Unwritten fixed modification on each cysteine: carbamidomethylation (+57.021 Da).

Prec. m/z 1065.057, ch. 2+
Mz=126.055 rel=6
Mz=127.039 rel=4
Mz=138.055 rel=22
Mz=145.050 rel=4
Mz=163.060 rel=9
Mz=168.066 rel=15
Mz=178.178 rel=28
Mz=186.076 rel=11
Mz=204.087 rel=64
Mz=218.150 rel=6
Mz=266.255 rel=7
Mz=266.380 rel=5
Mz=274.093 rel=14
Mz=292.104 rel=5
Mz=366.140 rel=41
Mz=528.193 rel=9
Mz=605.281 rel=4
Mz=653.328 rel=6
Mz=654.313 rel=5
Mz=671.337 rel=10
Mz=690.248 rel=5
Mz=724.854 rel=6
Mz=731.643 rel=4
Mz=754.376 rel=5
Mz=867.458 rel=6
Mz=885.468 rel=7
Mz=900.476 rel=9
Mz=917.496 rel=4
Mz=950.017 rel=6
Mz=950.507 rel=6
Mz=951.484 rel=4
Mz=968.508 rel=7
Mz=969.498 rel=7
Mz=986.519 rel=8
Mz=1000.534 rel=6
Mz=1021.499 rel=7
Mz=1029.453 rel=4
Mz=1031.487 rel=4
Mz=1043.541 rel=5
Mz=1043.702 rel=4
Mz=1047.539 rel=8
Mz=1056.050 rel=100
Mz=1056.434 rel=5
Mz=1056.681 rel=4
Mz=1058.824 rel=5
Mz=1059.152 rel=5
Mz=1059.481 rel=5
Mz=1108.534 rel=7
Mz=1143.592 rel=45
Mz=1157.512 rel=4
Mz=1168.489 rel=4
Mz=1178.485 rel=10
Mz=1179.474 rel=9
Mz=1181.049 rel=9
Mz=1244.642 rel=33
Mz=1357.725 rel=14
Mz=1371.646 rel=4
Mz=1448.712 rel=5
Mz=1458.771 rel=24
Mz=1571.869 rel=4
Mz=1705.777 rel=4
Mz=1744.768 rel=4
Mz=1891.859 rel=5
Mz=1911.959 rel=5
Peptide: unknown
Precursor neutral mass: 2128.099 Da

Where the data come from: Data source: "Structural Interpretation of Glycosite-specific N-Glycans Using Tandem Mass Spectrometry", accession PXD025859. Cleavage enzyme: trypsin. Fragmentation was carried out by HCD, with Orbitrap Fusion Lumos as the instrument.